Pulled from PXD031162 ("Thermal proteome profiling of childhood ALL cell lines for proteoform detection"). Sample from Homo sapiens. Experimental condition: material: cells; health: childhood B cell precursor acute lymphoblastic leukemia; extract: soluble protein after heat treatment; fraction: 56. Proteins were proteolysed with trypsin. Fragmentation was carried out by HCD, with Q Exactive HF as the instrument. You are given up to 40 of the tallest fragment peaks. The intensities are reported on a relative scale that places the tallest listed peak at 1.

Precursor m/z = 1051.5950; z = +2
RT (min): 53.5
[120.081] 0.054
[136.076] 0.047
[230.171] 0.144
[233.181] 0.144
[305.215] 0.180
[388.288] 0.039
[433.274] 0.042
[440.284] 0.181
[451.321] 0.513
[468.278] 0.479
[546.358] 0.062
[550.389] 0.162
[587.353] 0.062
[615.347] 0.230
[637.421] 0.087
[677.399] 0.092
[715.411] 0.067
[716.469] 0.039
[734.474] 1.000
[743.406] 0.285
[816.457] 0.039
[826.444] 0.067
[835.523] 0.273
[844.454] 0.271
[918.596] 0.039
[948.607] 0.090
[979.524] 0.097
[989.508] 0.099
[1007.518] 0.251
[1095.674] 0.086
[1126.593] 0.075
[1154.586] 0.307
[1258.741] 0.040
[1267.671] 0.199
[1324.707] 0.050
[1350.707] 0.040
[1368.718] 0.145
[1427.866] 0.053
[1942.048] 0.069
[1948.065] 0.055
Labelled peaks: [(451.321, "y1+ +K[TMTpro]"), (550.389, "y2+ +V"), (637.421, "y3+ +S"), (734.474, "y4+ +P"), (835.523, "y5+ +T"), (948.607, "y6+ +L"), (1095.674, "y7+ +F"), (1258.741, "y8+ +Y"), (468.278, "b1+ +[TMTpro]-Y"), (615.347, "b2+ +F"), (743.406, "b3+ +Q"), (844.454, "b4+ +T"), (1007.518, "b5+ +Y"), (1154.586, "b6+ +F"), (1267.671, "b7+ +L"), (1368.718, "b8+ +T"), (716.469, "y4-H2O+"), (826.444, "b4-H2O+"), (989.508, "b5-H2O+"), (1350.707, "b8-H2O+"), (440.284, "a1+"), (587.353, "a2+"), (715.411, "a3+"), (816.457, "a4+"), (979.524, "a5+"), (1126.593, "a6+"), (120.081, "immonium F"), (136.076, "immonium Y"), (305.215, "intact tag")]
Best match: [TMTpro]-YFQTYFLTPSVK[TMTpro] 0.99
Modifications: a TMTpro tag on the N-terminus and a TMTpro tag on K12; Elemental formula: C90[13C]14H154N16[15N]4O25; Share of listed intensity explained: 87%; Bond coverage: 11 of 11; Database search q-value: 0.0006; Protein match: Guanine nucleotide-binding protein-like 1 (GNL1, P36915); Residues: 397-408; Observed mass: 2101.175 Da; Order taken from the database: none